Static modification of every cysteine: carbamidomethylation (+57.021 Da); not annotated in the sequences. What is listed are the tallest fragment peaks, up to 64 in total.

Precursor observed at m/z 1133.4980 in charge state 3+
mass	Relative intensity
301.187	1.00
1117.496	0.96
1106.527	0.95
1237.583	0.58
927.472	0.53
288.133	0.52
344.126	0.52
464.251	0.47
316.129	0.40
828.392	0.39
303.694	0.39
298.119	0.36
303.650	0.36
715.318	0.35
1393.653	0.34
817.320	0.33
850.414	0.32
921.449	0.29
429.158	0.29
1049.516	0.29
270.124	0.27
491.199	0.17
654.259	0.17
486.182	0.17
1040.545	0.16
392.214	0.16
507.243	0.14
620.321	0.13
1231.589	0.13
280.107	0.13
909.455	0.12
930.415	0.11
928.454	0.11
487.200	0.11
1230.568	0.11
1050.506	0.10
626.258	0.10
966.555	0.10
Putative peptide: EWMGVDYDTFYHSGYFAVIPMDFYYPGK
Conf.: weak, 60%
Assignments: 288.133 a2, 298.119 b2-H2O, 301.187 y3, 316.129 b2, 344.126 int PMD, 429.158 b3-H2O, 464.251 y4, 486.182 b4-H2O, 491.199 int PMDF, 654.259 int PMDFY, 817.320 int PMDFYY, 1117.496 y9, 1230.568 y10
Apparently also in the isolation window: DLIEEDLVITVADKPVALAGVMGGAATEIDASSK/3 at m/z 1133.59, with 392.214 y4, 507.243 y5, 620.321 y6, 715.318 b6, 828.392 b7, 850.414 y8, 921.449 y9, 927.472 b8, 1040.545 b9, 1049.516 y11, 1106.527 y12, 1393.653 y15

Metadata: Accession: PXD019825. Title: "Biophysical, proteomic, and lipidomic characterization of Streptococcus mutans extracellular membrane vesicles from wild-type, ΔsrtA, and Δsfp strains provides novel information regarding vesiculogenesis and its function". Species of origin: Streptococcus mutans serotype C. Recorded for this sample: material: cytoplasmic membrane; medium: Terleckyj defined medium; genotype: wild type. For digestion, trypsin was used. Which instrument? Q Exactive HF.